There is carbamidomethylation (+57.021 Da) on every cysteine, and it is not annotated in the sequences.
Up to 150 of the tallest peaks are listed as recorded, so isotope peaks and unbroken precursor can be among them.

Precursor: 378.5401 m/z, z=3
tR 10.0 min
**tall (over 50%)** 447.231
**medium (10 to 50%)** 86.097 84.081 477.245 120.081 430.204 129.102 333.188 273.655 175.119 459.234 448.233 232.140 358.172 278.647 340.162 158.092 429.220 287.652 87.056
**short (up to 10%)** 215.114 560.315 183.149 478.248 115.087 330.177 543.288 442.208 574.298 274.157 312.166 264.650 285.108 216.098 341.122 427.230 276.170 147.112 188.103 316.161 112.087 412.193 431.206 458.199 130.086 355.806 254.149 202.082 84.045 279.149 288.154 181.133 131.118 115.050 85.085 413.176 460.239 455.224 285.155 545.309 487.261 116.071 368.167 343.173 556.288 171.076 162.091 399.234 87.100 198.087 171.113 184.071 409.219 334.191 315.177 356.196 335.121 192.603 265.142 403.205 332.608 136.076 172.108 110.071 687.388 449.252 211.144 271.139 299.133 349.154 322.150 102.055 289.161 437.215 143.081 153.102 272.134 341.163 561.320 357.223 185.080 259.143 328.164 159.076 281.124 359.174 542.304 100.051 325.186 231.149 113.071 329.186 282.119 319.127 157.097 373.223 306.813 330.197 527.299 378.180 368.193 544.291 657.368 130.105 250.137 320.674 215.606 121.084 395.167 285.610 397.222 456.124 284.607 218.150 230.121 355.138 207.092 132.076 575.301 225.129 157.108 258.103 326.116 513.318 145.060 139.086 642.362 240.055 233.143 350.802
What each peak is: 175.119 y1 +R, 232.140 y2 +G, 447.231 y4 +NT, 560.315 y5 +L, 657.368 y6 +P, 329.186 y6^2+, 276.170 b2 +FK, 333.188 b3 +G, 477.245 b5 +GS, 574.298 b6 +P, 287.652 b6^2+, 157.108 y1-H2O, 158.092 y1-NH3, 215.114 y2-NH3, 429.220 y4-H2O, 430.204 y4-NH3, 215.606 y4-NH3^2+, 542.304 y5-H2O, 543.288 y5-NH3, 320.674 y6-NH3^2+, 259.143 b2-NH3, 315.177 b3-H2O, 316.161 b3-NH3, 459.234 b5-H2O, 230.121 b5-H2O^2+, 556.288 b6-H2O, 278.647 b6-H2O^2+, 449.252 a5, 115.050 internal GG, 145.060 internal GS, 159.076 internal TG, 183.149 internal PL-CO, 184.071 internal GGS-H2O, 188.103 internal NT-CO, 198.087 internal NT-H2O, 202.082 internal GGS, 211.144 internal PL, 216.098 internal NT, 299.133 internal GGSP, 325.186 internal PLN, 330.177 internal KGGS, 84.081 immonium K-NH3, 86.097 immonium L/I, 87.056 immonium N, 112.087 immonium R-NH3, 120.081 immonium F, 85.085 immonium K-NH3 iso1, 87.100 immonium L/I iso1, 121.084 immonium F iso1, 233.143 y2 iso1, 279.149 b6-H2O^2+ iso1, 288.154 b6^2+ iso1, 334.191 b3 iso1, 431.206 y4-NH3 iso1, 448.233 y4 iso1, 460.239 b5-H2O iso1, 478.248 b5 iso1, 544.291 y5-NH3 iso1, 561.320 y5 iso1, 575.301 b6 iso1
Peptide: FKGGSPLNTGR, probability 0.98
Calculated mass: 1132.5989 Da | Precursor error: -0.4 ppm | Matched intensity: 66% | Cleavages seen: 7 of 10 | Source protein: Collagen alpha-3(VI) chain (Col6a3, E9PWQ3) | Species: Mus musculus | Order not shown by the fragments: F1-K2, G4-S5, N8-T9

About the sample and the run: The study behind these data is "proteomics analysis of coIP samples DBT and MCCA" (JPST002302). The sample was taken from Mus musculus. Recorded for this sample: genotype: wild type; treatment: IgG control pull-down. Digestion was done with trypsin. MS2 spectra: HCD, acquired on Q Exactive.